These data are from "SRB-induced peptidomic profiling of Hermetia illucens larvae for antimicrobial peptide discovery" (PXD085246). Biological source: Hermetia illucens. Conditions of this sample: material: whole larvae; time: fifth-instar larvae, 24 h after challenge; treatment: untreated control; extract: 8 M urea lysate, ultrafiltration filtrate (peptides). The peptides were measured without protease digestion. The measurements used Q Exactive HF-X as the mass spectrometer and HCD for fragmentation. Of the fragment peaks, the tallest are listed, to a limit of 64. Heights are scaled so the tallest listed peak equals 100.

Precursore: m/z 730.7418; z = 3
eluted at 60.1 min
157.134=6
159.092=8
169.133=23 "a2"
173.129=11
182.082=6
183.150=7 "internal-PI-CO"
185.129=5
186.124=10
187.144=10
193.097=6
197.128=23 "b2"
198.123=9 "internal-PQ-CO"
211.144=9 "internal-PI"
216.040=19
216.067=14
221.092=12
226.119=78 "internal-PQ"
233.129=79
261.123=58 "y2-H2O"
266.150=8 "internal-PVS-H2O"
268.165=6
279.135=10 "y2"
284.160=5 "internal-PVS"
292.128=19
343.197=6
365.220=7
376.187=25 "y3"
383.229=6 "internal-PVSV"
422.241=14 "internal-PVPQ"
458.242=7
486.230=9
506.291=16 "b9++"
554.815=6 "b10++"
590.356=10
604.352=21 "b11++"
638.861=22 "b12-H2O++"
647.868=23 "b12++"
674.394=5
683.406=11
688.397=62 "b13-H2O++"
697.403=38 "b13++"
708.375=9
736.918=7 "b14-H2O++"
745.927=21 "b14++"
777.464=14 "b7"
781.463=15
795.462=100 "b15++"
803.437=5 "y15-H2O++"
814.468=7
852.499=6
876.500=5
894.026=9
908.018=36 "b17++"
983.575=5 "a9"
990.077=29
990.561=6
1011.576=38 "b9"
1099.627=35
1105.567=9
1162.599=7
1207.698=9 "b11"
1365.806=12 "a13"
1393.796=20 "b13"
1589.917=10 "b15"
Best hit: VPVDRPIPHPVSVPVPQPYP (confidence 99%)
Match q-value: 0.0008
Source protein: Uncharacterized protein (HERILL_LOCUS8684, A0A7R8URU7)
Organism: Hermetia illucens